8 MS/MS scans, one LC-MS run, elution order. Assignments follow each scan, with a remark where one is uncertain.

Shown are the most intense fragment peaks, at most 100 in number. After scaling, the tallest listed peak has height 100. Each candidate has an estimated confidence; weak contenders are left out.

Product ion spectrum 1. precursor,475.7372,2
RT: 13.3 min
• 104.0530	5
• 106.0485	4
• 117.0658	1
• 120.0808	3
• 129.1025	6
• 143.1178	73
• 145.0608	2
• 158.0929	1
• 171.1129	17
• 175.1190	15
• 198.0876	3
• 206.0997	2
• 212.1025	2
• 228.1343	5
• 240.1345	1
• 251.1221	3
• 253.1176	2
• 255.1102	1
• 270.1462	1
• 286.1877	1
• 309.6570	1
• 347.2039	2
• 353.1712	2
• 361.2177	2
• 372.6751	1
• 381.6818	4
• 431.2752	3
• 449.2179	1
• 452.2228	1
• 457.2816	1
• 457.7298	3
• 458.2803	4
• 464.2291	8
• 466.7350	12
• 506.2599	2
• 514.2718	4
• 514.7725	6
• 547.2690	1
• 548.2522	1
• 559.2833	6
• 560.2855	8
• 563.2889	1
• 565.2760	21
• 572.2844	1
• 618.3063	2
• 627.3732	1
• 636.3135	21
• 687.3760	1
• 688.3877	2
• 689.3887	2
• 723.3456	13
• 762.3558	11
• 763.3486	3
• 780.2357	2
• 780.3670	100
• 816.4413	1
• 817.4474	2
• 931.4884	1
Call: GIGSATCSVR (moderate); else GLGSATCSVR (very low)
Ions assigned for the leading candidate: 175.1190 y1, 361.2177 y3, 464.2291 y4, 565.2760 y5, 636.3135 y6, 723.3456 y7, 780.3670 y8, 171.1129 b2, 228.1343 b3, 158.0929 y1-NH3, 547.2690 y5-H2O, 548.2522 y5-NH3, 618.3063 y6-H2O, 309.6570 y6-H2O^2+, 353.1712 y7-H2O^2+, 762.3558 y8-H2O, 381.6818 y8-H2O^2+, 143.1178 a2, 466.7350 parent-H2O^2+, 117.0658 int. GS-CO, 145.0608 int. GS

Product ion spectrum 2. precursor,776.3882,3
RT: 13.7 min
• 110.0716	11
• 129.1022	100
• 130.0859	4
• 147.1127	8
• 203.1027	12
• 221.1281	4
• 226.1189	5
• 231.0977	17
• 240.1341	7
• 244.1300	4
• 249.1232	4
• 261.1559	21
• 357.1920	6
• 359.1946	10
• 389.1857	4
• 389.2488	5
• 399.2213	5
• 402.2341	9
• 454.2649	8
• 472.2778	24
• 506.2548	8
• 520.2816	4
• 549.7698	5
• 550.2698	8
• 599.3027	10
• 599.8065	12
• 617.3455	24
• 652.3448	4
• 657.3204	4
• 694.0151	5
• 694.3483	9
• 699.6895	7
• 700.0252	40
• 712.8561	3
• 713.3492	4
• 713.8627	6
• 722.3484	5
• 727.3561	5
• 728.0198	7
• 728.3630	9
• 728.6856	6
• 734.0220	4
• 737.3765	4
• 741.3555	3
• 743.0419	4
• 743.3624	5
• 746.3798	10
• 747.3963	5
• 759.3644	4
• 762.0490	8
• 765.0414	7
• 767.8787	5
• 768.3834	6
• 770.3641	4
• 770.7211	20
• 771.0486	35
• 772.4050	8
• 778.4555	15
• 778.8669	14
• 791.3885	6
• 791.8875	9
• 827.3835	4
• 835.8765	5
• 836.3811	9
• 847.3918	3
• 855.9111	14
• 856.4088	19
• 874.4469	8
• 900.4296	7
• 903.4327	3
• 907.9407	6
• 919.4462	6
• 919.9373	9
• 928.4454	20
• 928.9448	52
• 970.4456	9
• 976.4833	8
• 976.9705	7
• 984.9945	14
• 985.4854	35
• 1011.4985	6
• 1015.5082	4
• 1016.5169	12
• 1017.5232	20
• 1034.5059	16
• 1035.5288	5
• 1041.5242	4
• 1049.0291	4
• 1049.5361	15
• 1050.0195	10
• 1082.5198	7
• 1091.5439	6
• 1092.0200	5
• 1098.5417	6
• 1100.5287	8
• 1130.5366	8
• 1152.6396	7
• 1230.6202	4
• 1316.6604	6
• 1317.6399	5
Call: TEKLGKDGWDVSHQEPMKNK (very high)
Mass error: +2.2 ppm
Share of listed intensity explained: 55%
Residues the ladder does not order: T1-E2, G5-K6, G8-W9
Ions assigned: 147.1127 y1, 261.1559 y2, 389.2488 y3, 520.2816 y4, 617.3455 y5, 746.3798 y6, 874.4469 y7, 1011.4985 y8, 506.2548 y8^2+, 1098.5417 y9, 549.7698 y9^2+, 599.3027 y10^2+, 835.8765 y14^2+, 928.4454 y16^2+, 984.9945 y17^2+, 1049.0291 y18^2+, 699.6895 y18^3+, 231.0977 b2, 359.1946 b3, 472.2778 b4, 772.4050 b7, 1015.5082 b9, 1130.5366 b10, 1316.6604 b12, 727.3561 b13^2+, 791.3885 b14^2+, 855.9111 b15^2+, 129.1022 y1-H2O, 130.0859 y1-NH3, 244.1300 y2-NH3, 728.3630 y6-H2O, 741.3555 y12-NH3^2+, 827.3835 y14-NH3^2+, 919.4462 y16-H2O^2+, 919.9373 y16-NH3^2+, 976.4833 y17-NH3^2+, 454.2649 b4-H2O, 847.3918 b15-NH3^2+, 1082.5198 b19-NH3^2+, 203.1027 a2, 770.7211 parent-NH3^3+, 357.1920 int. PMK, 110.0716 Imm-H, 599.8065 y10^2+ isotope, 771.0486 parent-NH3^3+ isotope, 791.8875 b14^2+ isotope, 836.3811 y14^2+ isotope, 856.4088 b15^2+ isotope

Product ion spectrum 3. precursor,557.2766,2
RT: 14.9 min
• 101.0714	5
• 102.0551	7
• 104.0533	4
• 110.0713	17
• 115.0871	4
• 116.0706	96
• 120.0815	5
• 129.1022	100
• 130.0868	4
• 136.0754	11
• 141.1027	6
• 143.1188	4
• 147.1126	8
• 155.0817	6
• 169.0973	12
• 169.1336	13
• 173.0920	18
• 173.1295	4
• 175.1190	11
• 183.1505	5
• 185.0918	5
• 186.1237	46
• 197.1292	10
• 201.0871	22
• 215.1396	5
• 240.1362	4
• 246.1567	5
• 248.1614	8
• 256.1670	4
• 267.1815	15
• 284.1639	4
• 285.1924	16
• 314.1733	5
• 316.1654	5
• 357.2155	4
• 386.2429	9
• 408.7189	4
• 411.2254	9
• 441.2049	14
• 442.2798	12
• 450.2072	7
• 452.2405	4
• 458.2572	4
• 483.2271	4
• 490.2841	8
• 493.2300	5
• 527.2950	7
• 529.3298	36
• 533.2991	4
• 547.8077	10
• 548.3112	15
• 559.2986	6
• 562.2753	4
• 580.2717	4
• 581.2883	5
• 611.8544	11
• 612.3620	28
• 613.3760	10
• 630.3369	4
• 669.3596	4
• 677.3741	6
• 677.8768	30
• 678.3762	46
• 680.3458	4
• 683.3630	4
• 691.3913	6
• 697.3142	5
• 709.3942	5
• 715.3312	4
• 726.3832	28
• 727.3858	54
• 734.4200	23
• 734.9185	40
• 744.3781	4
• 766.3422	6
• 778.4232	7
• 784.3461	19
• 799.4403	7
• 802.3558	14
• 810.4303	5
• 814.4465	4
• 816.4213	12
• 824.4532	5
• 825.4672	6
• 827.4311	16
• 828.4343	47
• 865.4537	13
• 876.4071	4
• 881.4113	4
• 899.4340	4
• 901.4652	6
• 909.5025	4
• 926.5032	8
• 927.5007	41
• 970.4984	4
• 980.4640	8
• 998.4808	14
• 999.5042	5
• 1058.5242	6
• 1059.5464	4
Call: EKQDDVSPVP (high)
Mass error: +3.3 ppm
Share of listed intensity explained: 17%
Residues the ladder does not order: E1-V6
Ions assigned: 116.0706 y1, 215.1396 y2, 715.3312 b6, 802.3558 b7, 450.2072 b8^2+, 998.4808 b9, 197.1292 y2-H2O, 240.1362 b2-H2O, 483.2271 b4-H2O, 697.3142 b6-H2O, 784.3461 b7-H2O, 881.4113 b8-H2O, 441.2049 b8-H2O^2+, 980.4640 b9-H2O, 102.0551 a1, 101.0714 Imm-Q
Probable second peptide in the scan: GKVTPAFYTK (2+, m/z 556.31): 147.1126 y1, 186.1237 b2, 248.1614 y2, 285.1924 b3, 386.2429 b4, 411.2254 y3, 726.3832 y6, 827.4311 y7, 926.5032 y8

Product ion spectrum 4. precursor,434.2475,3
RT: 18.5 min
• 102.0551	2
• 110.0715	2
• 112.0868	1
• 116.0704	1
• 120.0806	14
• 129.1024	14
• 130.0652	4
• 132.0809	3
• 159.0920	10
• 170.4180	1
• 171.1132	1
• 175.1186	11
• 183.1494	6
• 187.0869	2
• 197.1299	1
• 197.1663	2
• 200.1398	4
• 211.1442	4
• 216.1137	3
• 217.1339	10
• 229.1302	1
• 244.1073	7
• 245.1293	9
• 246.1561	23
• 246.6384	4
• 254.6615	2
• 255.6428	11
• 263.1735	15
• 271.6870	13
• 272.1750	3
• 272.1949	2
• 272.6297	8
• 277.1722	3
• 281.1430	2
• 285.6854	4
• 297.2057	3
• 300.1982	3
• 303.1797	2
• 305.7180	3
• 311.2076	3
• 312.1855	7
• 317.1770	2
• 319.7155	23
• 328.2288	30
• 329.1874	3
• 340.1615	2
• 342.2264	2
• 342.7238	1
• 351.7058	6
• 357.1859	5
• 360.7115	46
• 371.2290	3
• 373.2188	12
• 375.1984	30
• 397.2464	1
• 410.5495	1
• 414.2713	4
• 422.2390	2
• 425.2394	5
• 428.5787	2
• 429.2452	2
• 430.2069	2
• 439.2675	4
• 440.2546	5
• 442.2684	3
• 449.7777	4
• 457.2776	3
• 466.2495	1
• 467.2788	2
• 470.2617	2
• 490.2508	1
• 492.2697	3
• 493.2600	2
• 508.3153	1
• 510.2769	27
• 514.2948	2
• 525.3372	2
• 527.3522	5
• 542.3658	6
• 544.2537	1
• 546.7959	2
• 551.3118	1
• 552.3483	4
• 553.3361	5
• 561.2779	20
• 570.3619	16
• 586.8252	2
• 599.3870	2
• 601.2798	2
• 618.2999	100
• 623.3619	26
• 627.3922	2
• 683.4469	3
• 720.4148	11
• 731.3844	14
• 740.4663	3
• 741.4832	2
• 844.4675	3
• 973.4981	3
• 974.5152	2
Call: KAKEILGWEAR (high)
Mass error: -7.1 ppm
Share of listed intensity explained: 45%
Residues the ladder does not order: K3-E4
Ions assigned: 175.1186 y1, 246.1561 y2, 375.1984 y3, 561.2779 y4, 281.1430 y4^2+, 618.2999 y5, 731.3844 y6, 844.4675 y7, 551.3118 y9^2+, 586.8252 y10^2+, 200.1398 b2, 457.2776 b4, 570.3619 b5, 285.6854 b5^2+, 683.4469 b6, 342.2264 b6^2+, 740.4663 b7, 229.1302 y2-NH3, 357.1859 y3-H2O, 544.2537 y4-NH3, 272.6297 y4-NH3^2+, 311.2076 b3-NH3, 439.2675 b4-H2O, 440.2546 b4-NH3, 552.3483 b5-H2O, 553.3361 b5-NH3, 277.1722 b5-NH3^2+, 542.3658 a5, 428.5787 parent-NH3^3+, 171.1132 int. LG, 216.1137 int. GW-CO, 244.1073 int. GW, 371.2290 int. KEI, 442.2684 int. AKEI, 102.0551 Imm-E, 112.0868 Imm-R-NH3, 159.0920 Imm-W

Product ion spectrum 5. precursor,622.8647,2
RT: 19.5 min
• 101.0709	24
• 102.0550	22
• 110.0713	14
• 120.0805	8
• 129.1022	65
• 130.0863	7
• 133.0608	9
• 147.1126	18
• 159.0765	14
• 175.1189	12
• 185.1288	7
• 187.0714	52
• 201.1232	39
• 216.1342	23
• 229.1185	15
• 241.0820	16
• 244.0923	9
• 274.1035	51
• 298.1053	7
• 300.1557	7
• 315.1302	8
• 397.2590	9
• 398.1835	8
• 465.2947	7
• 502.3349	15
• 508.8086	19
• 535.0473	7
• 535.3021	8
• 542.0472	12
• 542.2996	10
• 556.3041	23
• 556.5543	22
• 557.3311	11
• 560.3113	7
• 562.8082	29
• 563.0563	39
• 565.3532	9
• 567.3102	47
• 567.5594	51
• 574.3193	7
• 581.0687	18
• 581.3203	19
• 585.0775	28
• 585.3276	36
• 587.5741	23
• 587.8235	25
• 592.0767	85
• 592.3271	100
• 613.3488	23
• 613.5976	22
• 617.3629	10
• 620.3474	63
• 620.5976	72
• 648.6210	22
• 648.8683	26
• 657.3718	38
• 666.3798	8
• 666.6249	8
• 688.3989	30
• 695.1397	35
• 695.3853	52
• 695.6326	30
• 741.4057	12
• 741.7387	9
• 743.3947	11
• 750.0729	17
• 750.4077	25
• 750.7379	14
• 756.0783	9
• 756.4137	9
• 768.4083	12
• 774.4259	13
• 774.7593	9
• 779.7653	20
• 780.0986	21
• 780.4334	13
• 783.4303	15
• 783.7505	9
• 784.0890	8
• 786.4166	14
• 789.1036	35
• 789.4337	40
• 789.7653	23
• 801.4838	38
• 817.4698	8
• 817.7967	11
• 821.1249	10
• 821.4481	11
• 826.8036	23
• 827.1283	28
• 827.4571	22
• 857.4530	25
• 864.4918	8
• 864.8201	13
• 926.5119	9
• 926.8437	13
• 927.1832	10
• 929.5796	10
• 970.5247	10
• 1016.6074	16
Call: DLSKLADLNKK (high)
Mass error: +1.0 ppm
Share of listed intensity explained: 15%
Residues the ladder does not order: L8-N9
Ions assigned: 147.1126 y1, 502.3349 y4, 617.3629 y5, 688.3989 y6, 801.4838 y7, 929.5796 y8, 465.2947 y8^2+, 1016.6074 y9, 508.8086 y9^2+, 565.3532 y10^2+, 229.1185 b2, 557.3311 b5, 743.3947 b7, 970.5247 b9, 129.1022 y1-H2O, 130.0863 y1-NH3, 201.1232 a2
Probable second peptide in the scan: TGDLAEPYHLK (2+, m/z 622.32): 159.0765 b2, 274.1035 b3, 397.2590 y3, 657.3718 y5, 786.4166 y6, 857.4530 y7

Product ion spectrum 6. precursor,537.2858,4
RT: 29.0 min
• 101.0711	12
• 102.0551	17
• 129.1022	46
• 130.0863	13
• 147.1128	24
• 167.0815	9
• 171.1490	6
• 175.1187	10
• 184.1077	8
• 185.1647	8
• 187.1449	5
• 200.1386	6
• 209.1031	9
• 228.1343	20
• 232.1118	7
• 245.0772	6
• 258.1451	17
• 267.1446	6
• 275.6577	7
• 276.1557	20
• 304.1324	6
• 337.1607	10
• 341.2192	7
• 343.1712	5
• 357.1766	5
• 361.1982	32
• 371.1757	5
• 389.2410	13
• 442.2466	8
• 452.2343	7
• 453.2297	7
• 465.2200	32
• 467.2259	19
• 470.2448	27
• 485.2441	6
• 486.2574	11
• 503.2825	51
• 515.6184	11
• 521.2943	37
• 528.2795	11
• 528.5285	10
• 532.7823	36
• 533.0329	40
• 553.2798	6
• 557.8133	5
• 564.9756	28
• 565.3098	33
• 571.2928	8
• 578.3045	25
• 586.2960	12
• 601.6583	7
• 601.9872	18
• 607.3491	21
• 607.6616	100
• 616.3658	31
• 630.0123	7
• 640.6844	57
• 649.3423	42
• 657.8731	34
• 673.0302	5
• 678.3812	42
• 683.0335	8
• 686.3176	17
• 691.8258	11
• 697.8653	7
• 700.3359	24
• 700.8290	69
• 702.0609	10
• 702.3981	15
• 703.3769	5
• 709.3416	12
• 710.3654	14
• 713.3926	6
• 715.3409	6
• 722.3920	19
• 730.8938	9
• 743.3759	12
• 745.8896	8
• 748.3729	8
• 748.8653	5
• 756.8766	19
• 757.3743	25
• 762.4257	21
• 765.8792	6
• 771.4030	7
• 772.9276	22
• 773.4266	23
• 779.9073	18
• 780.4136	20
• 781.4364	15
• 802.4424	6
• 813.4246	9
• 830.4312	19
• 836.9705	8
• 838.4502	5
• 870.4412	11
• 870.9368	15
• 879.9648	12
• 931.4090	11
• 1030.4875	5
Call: QMKVTDETVRNDLINLEK (very high)
Mass error: +1.9 ppm
Share of listed intensity explained: 49%
Residues the ladder does not order: Q1-K3, R10-D12
Ions assigned: 147.1128 y1, 276.1557 y2, 389.2410 y3, 503.2825 y4, 616.3658 y5, 557.8133 y9^2+, 607.3491 y10^2+, 657.8731 y11^2+, 722.3920 y12^2+, 779.9073 y13^2+, 830.4312 y14^2+, 879.9648 y15^2+, 467.2259 b8^2+, 709.3416 b12^2+, 765.8792 b13^2+, 129.1022 y1-H2O, 130.0863 y1-NH3, 258.1451 y2-H2O, 486.2574 y4-NH3, 713.3926 y12-H2O^2+, 371.1757 b3-NH3, 470.2448 b4-NH3, 571.2928 b5-NH3, 686.3176 b6-NH3, 343.1712 b6-H2O^2+, 586.2960 b10-NH3^2+, 700.3359 b12-H2O^2+, 700.8290 b12-NH3^2+, 756.8766 b13-H2O^2+, 757.3743 b13-NH3^2+, 813.4246 b14-H2O^2+, 870.4412 b15-H2O^2+, 870.9368 b15-NH3^2+, 101.0711 a1, 232.1118 a2, 532.7823 parent-H2O^4+, 533.0329 parent-NH3^4+, 200.1386 int. IN-CO, 228.1343 int. IN, 245.0772 int. DE, 341.2192 int. LIN, 357.1766 int. NLE, 485.2441 int. VRND, 102.0551 Imm-E, 780.4136 y13^2+ isotope
Probable second peptide in the scan: AHQQLALVQMPQGRPVRIPAEWR (5+, m/z 537.10): 175.1187 y1, 209.1031 b2, 337.1607 b3, 361.1982 y2, 465.2200 b4, 578.3045 b5, 649.3423 b6, 762.4257 b7

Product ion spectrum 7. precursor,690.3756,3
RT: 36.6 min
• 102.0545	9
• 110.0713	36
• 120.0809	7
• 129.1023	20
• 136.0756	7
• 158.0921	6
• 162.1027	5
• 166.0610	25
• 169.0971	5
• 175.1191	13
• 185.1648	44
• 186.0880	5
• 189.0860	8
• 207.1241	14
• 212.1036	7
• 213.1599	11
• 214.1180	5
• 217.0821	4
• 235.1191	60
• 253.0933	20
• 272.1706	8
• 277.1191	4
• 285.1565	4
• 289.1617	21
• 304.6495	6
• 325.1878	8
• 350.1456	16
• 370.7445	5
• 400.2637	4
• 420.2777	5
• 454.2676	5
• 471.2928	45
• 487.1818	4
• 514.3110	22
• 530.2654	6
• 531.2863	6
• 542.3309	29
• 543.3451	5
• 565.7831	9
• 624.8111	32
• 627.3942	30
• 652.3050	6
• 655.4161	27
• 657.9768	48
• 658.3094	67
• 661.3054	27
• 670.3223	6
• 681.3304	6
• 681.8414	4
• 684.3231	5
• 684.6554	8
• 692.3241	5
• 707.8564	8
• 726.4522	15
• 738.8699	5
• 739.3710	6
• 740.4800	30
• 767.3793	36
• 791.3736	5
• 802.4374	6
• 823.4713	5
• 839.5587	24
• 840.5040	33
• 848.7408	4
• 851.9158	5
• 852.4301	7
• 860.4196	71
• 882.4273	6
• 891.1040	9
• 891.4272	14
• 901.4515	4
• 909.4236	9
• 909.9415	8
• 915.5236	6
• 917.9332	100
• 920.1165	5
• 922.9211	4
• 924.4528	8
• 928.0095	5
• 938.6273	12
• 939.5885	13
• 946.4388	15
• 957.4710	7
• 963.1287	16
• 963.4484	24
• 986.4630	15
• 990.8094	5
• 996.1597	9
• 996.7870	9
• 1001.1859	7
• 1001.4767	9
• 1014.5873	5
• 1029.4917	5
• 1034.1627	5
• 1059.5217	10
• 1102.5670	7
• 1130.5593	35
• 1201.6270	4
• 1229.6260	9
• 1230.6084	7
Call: GNDQVRFELAVNALAPNIK (very high)
Mass error: -0.8 ppm
Share of listed intensity explained: 19%
Residues the ladder does not order: G1-R6, F7-E8, P16-K19
Ions assigned: 471.2928 y4, 542.3309 y5, 655.4161 y6, 726.4522 y7, 670.3223 b6, 946.4388 b8, 1059.5217 b9, 530.2654 b9^2+, 1130.5593 b10, 565.7831 b10^2+, 1229.6260 b11, 707.8564 b13^2+, 129.1023 y1-H2O, 454.2676 y4-NH3, 823.4713 y8-NH3, 1102.5670 a10, 1201.6270 a11, 102.0545 Imm-E, 120.0809 Imm-F

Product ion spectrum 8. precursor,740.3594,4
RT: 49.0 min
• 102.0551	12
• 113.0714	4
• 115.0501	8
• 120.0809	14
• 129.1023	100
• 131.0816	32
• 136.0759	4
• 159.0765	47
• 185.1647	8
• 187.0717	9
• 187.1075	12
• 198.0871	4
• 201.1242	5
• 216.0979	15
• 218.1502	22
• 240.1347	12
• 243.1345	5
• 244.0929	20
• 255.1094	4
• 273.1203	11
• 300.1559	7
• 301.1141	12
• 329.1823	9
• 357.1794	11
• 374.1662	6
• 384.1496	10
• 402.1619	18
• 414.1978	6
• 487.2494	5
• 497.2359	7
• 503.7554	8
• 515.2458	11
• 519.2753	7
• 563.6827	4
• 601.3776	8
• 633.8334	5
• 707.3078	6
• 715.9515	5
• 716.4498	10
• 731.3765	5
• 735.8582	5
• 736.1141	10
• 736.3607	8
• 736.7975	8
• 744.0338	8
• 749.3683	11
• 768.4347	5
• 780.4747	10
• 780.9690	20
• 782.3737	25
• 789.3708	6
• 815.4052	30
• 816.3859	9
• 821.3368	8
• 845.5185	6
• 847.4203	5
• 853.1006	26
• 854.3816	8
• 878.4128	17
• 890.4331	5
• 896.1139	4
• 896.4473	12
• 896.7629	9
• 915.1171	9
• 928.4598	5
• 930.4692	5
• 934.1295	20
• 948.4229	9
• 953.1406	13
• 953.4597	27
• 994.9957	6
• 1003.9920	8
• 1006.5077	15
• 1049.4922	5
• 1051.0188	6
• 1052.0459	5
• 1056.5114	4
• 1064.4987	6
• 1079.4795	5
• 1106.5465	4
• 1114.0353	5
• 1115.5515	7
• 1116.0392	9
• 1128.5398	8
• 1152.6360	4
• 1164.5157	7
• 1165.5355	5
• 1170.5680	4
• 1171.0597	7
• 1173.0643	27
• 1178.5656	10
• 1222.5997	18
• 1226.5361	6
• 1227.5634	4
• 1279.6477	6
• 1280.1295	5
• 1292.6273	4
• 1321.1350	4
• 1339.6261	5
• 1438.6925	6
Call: TGGGELVDELESRGYEFLKETETAEKA (very high)
Mass error: -1.9 ppm
Share of listed intensity explained: 59%
Residues the ladder does not order: L10-Y15, F17-L18, T21-E22, T23-E25, K26-A27
Ions assigned: 218.1502 y2, 519.2753 y5, 749.3683 y7, 878.4128 y8, 1006.5077 y9, 503.7554 y9^2+, 633.8334 y11^2+, 1051.0188 y18^2+, 1115.5515 y19^2+, 744.0338 y19^3+, 1173.0643 y20^2+, 1222.5997 y21^2+, 815.4052 y21^3+, 853.1006 y22^3+, 896.1139 y23^3+, 915.1171 y24^3+, 934.1295 y25^3+, 953.1406 y26^3+, 159.0765 b2, 216.0979 b3, 273.1203 b4, 402.1619 b5, 515.2458 b6, 782.3737 b15^2+, 201.1242 y2-NH3, 329.1823 y3-H2O, 1106.5465 y19-H2O^2+, 198.0871 b3-H2O, 255.1094 b4-H2O, 384.1496 b5-H2O, 497.2359 b6-H2O, 953.4597 b10-H2O, 131.0816 a2, 374.1662 a5, 487.2494 a6, 735.8582 parent-H2O^4+, 736.1141 parent-NH3^4+, 115.0501 int. GG, 187.0717 int. GE, 243.1345 int. EL, 244.0929 int. GGE, 300.1559 int. GEL, 301.1141 int. GGGE, 357.1794 int. GGEL, 102.0551 Imm-E, 120.0809 Imm-F, 136.0759 Imm-Y, 736.3607 parent-NH3^4+ isotope, 896.4473 y23^3+ isotope

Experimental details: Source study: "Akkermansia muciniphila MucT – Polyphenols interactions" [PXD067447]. Source organism: Akkermansia muciniphila ATCC BAA-835. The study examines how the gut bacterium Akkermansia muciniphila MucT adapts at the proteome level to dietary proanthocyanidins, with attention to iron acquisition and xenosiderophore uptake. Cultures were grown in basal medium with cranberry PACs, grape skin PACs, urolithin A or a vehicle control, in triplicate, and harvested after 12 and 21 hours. The enzyme used for digestion was trypsin. Measured on Orbitrap Exploris 480 (HCD).